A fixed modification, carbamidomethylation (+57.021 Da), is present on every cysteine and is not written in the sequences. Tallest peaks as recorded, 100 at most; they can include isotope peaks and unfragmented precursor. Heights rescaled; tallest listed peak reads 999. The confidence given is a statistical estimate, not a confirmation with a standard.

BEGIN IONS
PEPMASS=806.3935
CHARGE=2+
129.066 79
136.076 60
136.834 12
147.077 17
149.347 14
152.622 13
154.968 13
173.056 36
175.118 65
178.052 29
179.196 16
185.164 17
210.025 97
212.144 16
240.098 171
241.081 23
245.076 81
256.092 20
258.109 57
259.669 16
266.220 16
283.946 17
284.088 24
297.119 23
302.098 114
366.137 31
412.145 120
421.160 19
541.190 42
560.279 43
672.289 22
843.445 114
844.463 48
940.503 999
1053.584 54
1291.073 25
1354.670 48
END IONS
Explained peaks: 175.118 [y1 +R], 843.445 [y8], 940.503 [y9 +P], 1053.584 [y10 +L], 1354.670 [y13 +GDE], 258.109 [b2 +EQ], 672.289 [b6], 240.098 [b2-H2O], 241.081 [b2-NH3], 297.119 [b3-H2O], 412.145 [b4-H2O], 541.190 [b5-H2O], 129.066 [int GA], 173.056 [int GD], 245.076 [int DE], 284.088 [int GDE-H2O], 302.098 [int GDE]
Top hit: EQGDELPPGANMVVR
Chance of being right: 0.90
Molecular formula: C67H110N20O24S
Calculated mass: 1610.7723 Da
Precursor error: +0.1 ppm
Bonds covered: 5 of 14
Observed mass: 1610.772 Da
Residues whose order the peaks leave open: E1-Q2, G3-E5, P8-V14

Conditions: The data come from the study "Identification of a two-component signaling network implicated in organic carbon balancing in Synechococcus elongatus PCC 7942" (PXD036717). Organism: Synechococcus elongatus PCC 7942 = FACHB-805. Conditions of this sample: strain: PCC 7942; material: cells; genotype: sucrose export strain (CscB-SPS); extract: streptavidin-enriched biotinylated proteins; comparison: RpaA-APEX2 bait versus parent strain without fusion. Enzyme used for proteolysis: trypsin. For these measurements the instrument was Q Exactive. Processing: isotope clusters collapsed and converted to charge 1; other peaks left as measured.